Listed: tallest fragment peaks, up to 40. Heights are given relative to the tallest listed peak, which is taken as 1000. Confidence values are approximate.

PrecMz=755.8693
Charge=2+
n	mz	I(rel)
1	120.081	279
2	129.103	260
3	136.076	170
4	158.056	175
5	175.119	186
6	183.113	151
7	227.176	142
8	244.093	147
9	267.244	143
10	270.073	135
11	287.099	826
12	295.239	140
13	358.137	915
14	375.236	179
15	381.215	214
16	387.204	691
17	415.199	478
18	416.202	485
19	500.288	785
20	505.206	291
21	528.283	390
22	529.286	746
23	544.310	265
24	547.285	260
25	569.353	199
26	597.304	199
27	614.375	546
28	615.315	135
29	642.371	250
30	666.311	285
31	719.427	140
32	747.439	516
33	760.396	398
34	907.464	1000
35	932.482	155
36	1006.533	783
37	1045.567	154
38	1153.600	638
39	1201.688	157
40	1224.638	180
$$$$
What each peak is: immonium F at 120.081, y1 at 175.119, y3 at 375.236, y5 at 547.285, y7 at 760.396, y8 at 907.464, y9 at 1006.533, y10 at 1153.600, y11 at 1224.638
Sequences that fit:
1) (+42.01)-N(+0.98)EAFVFNVGDTVR, probability 90%
PTMs: acetylation on the N-terminus and deamidation on N1; Precursor error: +9.3 ppm; Bonds covered: 8 of 12; Neutral mass: 1509.724 Da; Stretches of unproven order: N1-E2, N7-V8, G9-D10, T11-V12

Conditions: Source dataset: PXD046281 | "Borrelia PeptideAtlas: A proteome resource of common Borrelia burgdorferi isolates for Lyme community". Sample species: Borreliella burgdorferi. Experimental condition: run type: fraction series; strain: B31-5A4; extract: total proteome, high pH reversed-phase fractionation; fraction: fraction 13.